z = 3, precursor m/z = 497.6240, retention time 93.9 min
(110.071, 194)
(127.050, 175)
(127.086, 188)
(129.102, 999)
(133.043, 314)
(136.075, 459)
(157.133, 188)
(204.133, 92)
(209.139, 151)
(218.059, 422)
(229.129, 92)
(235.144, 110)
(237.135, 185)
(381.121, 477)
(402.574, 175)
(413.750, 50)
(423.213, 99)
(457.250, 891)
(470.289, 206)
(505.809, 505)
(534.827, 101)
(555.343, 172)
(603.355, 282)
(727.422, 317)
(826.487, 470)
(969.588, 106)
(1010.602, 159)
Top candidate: VWHVVATLKPGQR (90%)
Mods: none
Share of listed intensity explained: 26%
Bond coverage: 4 of 12
Source protein: DUF1329 domain-containing protein (PP_0766, Q88PT2)
Neutral mass: 1489.850 Da
Order taken from the database: V1-W2, V5-K9, P10-R13
Peak annotations:
y4: 457.250
y4++: 229.129
y9: 969.588
y10++: 534.827
y11++: 603.355
y11+++: 402.574
b3: 423.213
immonium H: 110.071
Looks chimeric with: C[Carbamidomethyl]GYVAIVGRPNVGK/3 at m/z 497.27, with y2 204.133, b2 218.059, b3 381.121, y7 727.422, y8 826.487, y10 1010.602

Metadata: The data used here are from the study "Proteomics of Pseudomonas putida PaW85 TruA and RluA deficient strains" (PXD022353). The biological material was derived from Pseudomonas putida KT2440. Conditions of this sample: strain: PaW85 (KT2440 isogenic); material: whole cells; genotype: truA deletion; medium: M9 glucose + casamino acids; time: mid-log phase. For digestion, trypsin was used. The instrument was LTQ Orbitrap XL.